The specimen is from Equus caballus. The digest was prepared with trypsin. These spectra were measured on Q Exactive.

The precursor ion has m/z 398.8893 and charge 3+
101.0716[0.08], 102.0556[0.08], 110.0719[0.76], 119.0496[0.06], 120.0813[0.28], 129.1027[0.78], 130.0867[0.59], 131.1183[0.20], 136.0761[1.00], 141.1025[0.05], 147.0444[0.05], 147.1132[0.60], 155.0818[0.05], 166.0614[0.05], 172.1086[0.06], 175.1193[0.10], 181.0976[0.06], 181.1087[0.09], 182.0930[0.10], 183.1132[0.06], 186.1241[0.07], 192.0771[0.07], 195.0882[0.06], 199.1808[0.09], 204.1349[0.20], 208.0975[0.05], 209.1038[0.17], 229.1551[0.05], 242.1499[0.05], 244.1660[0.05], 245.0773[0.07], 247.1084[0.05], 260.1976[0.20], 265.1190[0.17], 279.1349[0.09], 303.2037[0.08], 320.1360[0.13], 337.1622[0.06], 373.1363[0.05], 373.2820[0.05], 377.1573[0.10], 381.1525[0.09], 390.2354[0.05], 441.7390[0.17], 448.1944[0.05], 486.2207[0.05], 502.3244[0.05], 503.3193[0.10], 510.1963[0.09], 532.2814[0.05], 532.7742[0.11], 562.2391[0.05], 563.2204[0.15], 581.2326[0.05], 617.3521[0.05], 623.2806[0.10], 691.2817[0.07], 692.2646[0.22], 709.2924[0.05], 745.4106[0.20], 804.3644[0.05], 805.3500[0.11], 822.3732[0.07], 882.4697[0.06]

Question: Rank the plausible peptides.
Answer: LQAHGADELLK - firm, 99%

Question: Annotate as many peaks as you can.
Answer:
mz,ion
101.0716,Q immonium
102.0556,E immonium
110.0719,H immonium
129.1027,y1-H2O
130.0867,y1-NH3
147.1132,y1
242.1499,b2
260.1976,y2
337.1622,internal QAH
373.1363,internal GADE
373.2820,y3
381.1525,internal HGAD
441.7390,y8++
502.3244,y4
532.2814,y10-H2O++
532.7742,y10-NH3++
617.3521,y5
745.4106,y7
804.3644,b8-H2O
805.3500,b8-NH3
822.3732,b8
882.4697,y8

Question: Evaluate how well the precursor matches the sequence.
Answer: Calc. m/z 398.8874, error +4.7 ppm.

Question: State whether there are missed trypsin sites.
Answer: It has none.

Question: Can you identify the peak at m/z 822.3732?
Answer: The ion b8 accounts for m/z 822.3732: the first 8 residues (LQAHGADE), charge 1+.

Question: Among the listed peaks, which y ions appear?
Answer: y1, y2, y3, y4, y5, y7 and y8.